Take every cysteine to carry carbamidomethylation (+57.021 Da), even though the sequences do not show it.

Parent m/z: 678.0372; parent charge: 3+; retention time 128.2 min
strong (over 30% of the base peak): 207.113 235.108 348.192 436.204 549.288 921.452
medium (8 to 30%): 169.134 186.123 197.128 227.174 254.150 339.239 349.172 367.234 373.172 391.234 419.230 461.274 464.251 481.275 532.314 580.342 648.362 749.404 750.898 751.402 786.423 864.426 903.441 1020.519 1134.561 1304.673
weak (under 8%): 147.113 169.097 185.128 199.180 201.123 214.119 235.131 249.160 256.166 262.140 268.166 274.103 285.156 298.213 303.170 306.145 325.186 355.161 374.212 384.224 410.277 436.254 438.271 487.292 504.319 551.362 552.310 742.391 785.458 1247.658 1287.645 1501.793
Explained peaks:
y1 147.113
int. AP 169.097
int. PV-CO 169.134
int. LA 185.128
int. NV-CO 186.123
int. PV 197.128
int. IL-CO 199.180
int. TV 201.123
a2 207.113
int. NV 214.119
int. IL 227.174
b2 235.108
int. PVG 254.150
y2 262.140
int. APV 268.166
int. GDT 274.103
int. GLN 285.156
int. ILA 298.213
int. APVG 325.186
b3 348.192
y3 349.172
int. PVGL 367.234
int. VGDT 373.172
int. VGLN 384.224
y4 436.204
b4 461.274
int. PVGLN 481.275
a5 504.319
b5 532.314
y5 549.288
int. PVGLNV 580.342
y6 648.362
y15-NH3 2+ 742.391
y7 749.404
y15 2+ 750.898
y15 2+ M+1 751.402
b8 785.458
y16 2+ 786.423
y8 864.426
y9-H2O 903.441
y9 921.452
y10 1020.519
y11 1134.561
y12 1247.658
y13-NH3 1287.645
y13 1304.673
Interpretation: AYILAPVGLNVGDTVISSDK
P(correct): 0.50
Close rivals: AYIIAPVGLNVGDTVLSSDK - 0.50

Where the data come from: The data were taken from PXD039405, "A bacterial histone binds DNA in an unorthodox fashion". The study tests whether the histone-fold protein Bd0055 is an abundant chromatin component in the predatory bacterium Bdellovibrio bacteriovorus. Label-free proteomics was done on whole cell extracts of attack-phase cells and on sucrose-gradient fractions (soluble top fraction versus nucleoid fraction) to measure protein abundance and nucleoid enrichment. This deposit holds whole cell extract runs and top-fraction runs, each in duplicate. Digestion: trypsin. Fragmentation was done with HCD.